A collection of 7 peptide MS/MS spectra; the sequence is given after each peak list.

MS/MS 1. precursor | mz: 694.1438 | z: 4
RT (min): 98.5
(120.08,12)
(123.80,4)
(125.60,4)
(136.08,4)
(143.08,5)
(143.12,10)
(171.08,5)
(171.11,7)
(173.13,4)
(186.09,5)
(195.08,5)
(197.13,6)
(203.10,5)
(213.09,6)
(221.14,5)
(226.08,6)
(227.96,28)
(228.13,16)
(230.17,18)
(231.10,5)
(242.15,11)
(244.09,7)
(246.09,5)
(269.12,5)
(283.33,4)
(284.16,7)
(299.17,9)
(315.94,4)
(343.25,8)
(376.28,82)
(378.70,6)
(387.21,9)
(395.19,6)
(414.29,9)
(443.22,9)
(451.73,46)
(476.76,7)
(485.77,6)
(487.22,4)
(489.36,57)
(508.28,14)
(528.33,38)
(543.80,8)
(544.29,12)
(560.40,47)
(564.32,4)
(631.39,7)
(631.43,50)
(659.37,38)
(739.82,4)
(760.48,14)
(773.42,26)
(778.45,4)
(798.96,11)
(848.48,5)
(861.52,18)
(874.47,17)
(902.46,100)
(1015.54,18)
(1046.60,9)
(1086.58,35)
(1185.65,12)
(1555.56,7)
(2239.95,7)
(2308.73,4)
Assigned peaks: 376.28 -> y1 +K[+229.1629], 489.36 -> y2 +L, 560.40 -> y3 +A, 631.43 -> y4 +A, 760.48 -> y5 +E, 861.52 -> y6 +T, 1046.60 -> y8 +GQ, 343.25 -> b1 +[+229.1629]-L, 414.29 -> b2 +A, 528.33 -> b3 +N, 659.37 -> b4 +M, 773.42 -> b5 +N, 902.46 -> b6 +E, 1015.54 -> b7 +I, 1086.58 -> b8 +A, 1185.65 -> b9 +V, 874.47 -> a6, 143.08 -> int. AA, 143.12 -> int. AV-CO, 171.11 -> int. AV, 186.09 -> int. AN, 203.10 -> int. TE-CO, 213.09 -> int. TE-H2O, 226.08 -> int. NE-H2O, 228.13 -> int. VQ, 231.10 -> int. TE, 242.15 -> int. QL, 244.09 -> int. NE, 246.09 -> int. NM, 299.17 -> int. AVQ, 230.17 -> tag ion
Best match: [+229.1629]-LANMNEIAVQLTSLGQTEAALK[+229.1629] (99%)
Modified residues: a TMT 6/10/11-plex tag on the N-terminus and a TMT 6/10/11-plex tag on K22
Error: -0.0 ppm
Bonds covered: 16 of 21

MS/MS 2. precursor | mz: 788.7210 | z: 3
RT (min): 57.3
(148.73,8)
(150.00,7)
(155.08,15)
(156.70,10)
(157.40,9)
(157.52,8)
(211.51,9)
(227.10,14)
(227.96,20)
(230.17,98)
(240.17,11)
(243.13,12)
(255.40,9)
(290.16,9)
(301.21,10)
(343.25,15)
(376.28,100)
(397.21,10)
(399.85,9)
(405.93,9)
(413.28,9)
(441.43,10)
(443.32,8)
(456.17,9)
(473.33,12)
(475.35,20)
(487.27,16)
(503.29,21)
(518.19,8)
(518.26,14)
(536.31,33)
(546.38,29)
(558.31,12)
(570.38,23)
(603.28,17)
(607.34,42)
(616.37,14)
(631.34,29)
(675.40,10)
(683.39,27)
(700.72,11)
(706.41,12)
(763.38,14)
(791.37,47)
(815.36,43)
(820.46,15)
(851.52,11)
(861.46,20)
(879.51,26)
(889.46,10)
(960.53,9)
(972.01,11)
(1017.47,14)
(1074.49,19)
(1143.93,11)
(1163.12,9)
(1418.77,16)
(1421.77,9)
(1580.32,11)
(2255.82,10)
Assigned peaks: 376.28 -> y1 +K[+229.1629], 536.31 -> y2 +C[+57.0215], 607.34 -> y3 +A, 706.41 -> y4 +V, 820.46 -> y5 +N, 518.26 -> b2 +[+229.1629]-QC[+57.0215], 631.34 -> b3 +L, 791.37 -> b4 +C[+57.0215], 1017.47 -> b6 +PE, 1074.49 -> b7 +G, 763.38 -> a4, 397.21 -> int. PEGL, 230.17 -> tag ion
Best match: [+229.1629]-QC[+57.0215]LC[+57.0215]PEGLDGNANVAC[+57.0215]K[+229.1629] (99%)
Modified residues: a TMT 6/10/11-plex tag on the N-terminus, carbamidomethylation on C2, carbamidomethylation on C4, carbamidomethylation on C16 and a TMT 6/10/11-plex tag on K17
Error: -1.1 ppm
Bonds covered: 10 of 16

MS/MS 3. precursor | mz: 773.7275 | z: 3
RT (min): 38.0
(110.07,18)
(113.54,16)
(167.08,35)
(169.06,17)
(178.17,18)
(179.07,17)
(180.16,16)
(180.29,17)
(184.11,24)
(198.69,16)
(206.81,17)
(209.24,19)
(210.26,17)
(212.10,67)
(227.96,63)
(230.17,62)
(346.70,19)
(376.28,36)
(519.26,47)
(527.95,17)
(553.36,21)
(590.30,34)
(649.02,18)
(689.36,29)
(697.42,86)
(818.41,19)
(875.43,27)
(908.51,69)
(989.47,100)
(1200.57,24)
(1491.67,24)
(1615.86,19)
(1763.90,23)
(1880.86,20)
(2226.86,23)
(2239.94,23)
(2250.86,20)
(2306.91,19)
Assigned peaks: 376.28 -> y1 +K[+229.1629], 697.42 -> y4 +PSH, 908.51 -> y6 +PN, 519.26 -> b3 +[+229.1629]-SSD, 590.30 -> b4 +A, 689.36 -> b5 +V, 818.41 -> b6 +E, 875.43 -> b7 +G, 989.47 -> b8 +N, 1200.57 -> b10 +PN, 184.11 -> int. NP-CO, 212.10 -> int. NP, 110.07 -> imm H, 230.17 -> tag ion
Best match: [+229.1629]-SSDAVEGNPNPNPNPSHK[+229.1629] (99%)
Modified residues: a TMT 6/10/11-plex tag on the N-terminus and a TMT 6/10/11-plex tag on K18
Error: -2.2 ppm
Bonds covered: 10 of 17

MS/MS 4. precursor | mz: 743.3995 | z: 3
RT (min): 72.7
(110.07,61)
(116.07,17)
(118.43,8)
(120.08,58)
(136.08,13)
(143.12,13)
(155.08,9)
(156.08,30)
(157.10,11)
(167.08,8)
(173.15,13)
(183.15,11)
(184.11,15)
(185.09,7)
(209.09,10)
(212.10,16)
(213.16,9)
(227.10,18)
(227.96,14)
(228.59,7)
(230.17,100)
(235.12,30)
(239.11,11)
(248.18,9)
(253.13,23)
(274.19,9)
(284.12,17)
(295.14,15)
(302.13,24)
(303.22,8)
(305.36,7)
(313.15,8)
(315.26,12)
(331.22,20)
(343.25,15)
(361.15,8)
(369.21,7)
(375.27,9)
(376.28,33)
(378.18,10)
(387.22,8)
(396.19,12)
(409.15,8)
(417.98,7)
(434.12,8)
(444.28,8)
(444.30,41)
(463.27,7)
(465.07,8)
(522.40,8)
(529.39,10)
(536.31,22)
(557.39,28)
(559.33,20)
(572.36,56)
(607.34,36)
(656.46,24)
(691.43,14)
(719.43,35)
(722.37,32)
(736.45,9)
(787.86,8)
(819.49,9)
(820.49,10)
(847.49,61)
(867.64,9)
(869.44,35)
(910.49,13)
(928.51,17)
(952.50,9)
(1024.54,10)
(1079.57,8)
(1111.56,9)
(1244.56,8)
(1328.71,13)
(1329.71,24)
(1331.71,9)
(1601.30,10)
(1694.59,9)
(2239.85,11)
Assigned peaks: 376.28 -> y1 +K[+229.1629], 536.31 -> y2 +C[+57.0215], 607.34 -> y3 +A, 722.37 -> y4 +D, 869.44 -> y5 +F, 331.22 -> b1 +[+229.1629]-T, 444.30 -> b2 +I, 572.36 -> b3 +Q, 719.43 -> b4 +F, 847.49 -> b5 +Q, 303.22 -> a1, 691.43 -> a4, 819.49 -> a5, 295.14 -> int. PNT-H2O, 313.15 -> int. PNT, 120.08 -> imm F, 230.17 -> tag ion
Best match: [+229.1629]-TIQFQPNTTVFDAC[+57.0215]K[+229.1629] (99%)
Modified residues: a TMT 6/10/11-plex tag on the N-terminus, carbamidomethylation on C14 and a TMT 6/10/11-plex tag on K15
Error: +2.4 ppm
Bonds covered: 10 of 14

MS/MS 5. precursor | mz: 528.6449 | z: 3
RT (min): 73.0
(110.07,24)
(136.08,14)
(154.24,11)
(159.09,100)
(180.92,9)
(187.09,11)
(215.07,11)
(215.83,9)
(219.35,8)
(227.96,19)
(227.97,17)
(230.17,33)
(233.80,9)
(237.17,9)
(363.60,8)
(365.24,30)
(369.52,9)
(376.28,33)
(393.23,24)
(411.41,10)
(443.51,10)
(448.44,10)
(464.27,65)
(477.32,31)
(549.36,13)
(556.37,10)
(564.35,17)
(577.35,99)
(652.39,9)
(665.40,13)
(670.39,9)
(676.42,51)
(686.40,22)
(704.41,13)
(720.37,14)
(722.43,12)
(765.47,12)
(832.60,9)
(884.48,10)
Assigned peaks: 376.28 -> y1 +K[+229.1629], 477.32 -> y2 +T, 564.35 -> y3 +S, 665.40 -> y4 +T, 722.43 -> y5 +G, 393.23 -> b1 +[+229.1629]-Y, 464.27 -> b2 +A, 577.35 -> b3 +L, 676.42 -> b4 +V, 704.41 -> y5-H2O, 365.24 -> a1, 549.36 -> a3, 136.08 -> imm Y, 159.09 -> imm W, 230.17 -> tag ion
Best match: [+229.1629]-YALVWGTSTK[+229.1629] (99%)
Modified residues: a TMT 6/10/11-plex tag on the N-terminus and a TMT 6/10/11-plex tag on K10
Error: +0.3 ppm
Bonds covered: 9 of 9

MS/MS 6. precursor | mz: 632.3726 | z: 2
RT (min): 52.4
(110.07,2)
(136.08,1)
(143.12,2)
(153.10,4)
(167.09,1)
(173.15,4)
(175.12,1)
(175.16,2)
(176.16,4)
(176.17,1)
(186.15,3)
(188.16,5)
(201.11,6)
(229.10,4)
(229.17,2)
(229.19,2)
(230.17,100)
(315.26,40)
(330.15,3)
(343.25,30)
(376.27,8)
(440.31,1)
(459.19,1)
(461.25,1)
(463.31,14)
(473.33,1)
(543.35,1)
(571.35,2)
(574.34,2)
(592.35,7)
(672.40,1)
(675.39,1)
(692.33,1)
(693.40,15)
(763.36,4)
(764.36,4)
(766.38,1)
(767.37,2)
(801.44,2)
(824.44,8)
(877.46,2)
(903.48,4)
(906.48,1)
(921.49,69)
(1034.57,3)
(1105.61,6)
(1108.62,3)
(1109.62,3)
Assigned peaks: 376.27 -> y1 +K[+229.1629], 463.31 -> y2 +S, 592.35 -> y3 +E, 693.40 -> y4 +T, 824.44 -> y5 +M, 921.49 -> y6 +P, 461.25 -> y6 2+, 343.25 -> b1 +[+229.1629]-I, 440.31 -> b2 +P, 571.35 -> b3 +M, 672.40 -> b4 +T, 801.44 -> b5 +E, 574.34 -> y3-H2O, 675.39 -> y4-H2O, 903.48 -> y6-H2O, 315.26 -> a1, 543.35 -> a3, 201.11 -> int. PM-CO, 229.10 -> int. PM, 330.15 -> int. PMT, 459.19 -> int. PMTE, 230.17 -> tag ion
Best match: [+229.1629]-IPMTESK[+229.1629] (99%)
Modified residues: a TMT 6/10/11-plex tag on the N-terminus and a TMT 6/10/11-plex tag on K7
Error: -0.3 ppm
Bonds covered: 6 of 6

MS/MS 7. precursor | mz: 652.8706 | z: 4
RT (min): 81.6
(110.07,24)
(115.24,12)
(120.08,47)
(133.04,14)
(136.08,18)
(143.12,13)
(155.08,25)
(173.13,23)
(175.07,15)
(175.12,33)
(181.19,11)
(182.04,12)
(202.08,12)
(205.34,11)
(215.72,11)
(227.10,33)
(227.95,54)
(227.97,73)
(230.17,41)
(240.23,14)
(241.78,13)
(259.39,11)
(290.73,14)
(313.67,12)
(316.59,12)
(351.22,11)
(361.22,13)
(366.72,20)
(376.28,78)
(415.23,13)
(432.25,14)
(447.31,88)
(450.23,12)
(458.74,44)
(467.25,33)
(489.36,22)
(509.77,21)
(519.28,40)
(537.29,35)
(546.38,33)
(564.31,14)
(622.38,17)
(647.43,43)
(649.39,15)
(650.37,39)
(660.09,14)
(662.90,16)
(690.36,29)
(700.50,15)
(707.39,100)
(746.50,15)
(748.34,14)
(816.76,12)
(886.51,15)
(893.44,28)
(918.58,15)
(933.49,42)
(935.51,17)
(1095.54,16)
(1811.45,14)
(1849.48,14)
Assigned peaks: 376.28 -> y1 +K[+229.1629], 447.31 -> y2 +A, 546.38 -> y3 +V, 647.43 -> y4 +T, 746.50 -> y5 +V, 918.58 -> y7 +TA, 537.29 -> b3 +[+229.1629]-SGY, 650.37 -> b4 +L, 707.39 -> b5 +G, 933.49 -> b7 +PE, 519.28 -> b3-H2O, 622.38 -> a4, 136.08 -> imm Y, 230.17 -> tag ion
Best match: [+229.1629]-SGYLGPEAASSSQLLTAVTVAK[+229.1629] (90%)
Modified residues: a TMT 6/10/11-plex tag on the N-terminus and a TMT 6/10/11-plex tag on K22
Error: +0.3 ppm
Bonds covered: 10 of 21

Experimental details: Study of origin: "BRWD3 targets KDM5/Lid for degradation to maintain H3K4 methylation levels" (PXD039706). This one is from Drosophila melanogaster. Experimental condition: material: embryos; time: 18-24 h after egg laying; extract: anti-HA immunoprecipitation; mixed conditions: BRWD3-HA IP and Oregon-R control IP, 3 replicates each. Digestion enzyme: trypsin. Run on Orbitrap Fusion, fragmented with HCD.